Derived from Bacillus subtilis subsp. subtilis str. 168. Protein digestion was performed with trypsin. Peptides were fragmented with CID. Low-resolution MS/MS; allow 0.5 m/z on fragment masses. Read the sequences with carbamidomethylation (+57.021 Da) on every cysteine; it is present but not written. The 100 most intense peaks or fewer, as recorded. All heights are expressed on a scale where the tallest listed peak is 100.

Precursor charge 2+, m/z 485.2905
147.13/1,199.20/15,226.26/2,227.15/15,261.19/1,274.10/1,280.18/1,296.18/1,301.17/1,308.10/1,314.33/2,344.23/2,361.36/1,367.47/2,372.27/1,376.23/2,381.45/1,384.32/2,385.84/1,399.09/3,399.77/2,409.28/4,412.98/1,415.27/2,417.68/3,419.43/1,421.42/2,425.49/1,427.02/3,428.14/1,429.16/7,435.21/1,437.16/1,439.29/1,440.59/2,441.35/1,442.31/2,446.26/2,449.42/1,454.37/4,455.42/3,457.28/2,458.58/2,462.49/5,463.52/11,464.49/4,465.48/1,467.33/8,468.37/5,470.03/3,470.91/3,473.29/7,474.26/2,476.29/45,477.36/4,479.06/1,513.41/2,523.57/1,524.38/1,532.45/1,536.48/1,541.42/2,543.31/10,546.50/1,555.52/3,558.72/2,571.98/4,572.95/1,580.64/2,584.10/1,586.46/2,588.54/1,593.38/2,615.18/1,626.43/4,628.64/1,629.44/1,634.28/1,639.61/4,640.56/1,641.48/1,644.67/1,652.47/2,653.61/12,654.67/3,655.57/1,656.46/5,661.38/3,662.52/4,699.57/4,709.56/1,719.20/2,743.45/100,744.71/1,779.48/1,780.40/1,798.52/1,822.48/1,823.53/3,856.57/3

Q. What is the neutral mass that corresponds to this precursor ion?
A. 968.566 Da, found by subtracting 1.00728 from the m/z and multiplying the difference by 2.

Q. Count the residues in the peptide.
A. Residues: 9.

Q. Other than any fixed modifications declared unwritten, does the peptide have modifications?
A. No, none.

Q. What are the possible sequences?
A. IISINPANK
Confidence: firm, 99%

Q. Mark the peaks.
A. 199.20 a_2, 227.15 b_2, 409.28 b_4-H2O, 476.29 precursor-H2O++, 543.31 y_5, 656.46 y_6, 743.45 y_7, 823.53 b_8, 856.57 y_8

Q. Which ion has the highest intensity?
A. m/z 743.45, ion y_7, the last 7 residues (SINPANK), charge 1+.

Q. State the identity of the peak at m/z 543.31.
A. The ion y_5 gives the peak at m/z 543.31; it corresponds to the last 5 residues (NPANK), charge 1+.

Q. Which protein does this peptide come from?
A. 1-pyrroline-5-carboxylate dehydrogenase (rocA, P39634), residues 52 to 60.

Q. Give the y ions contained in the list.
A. y5, y6, y7 and y8.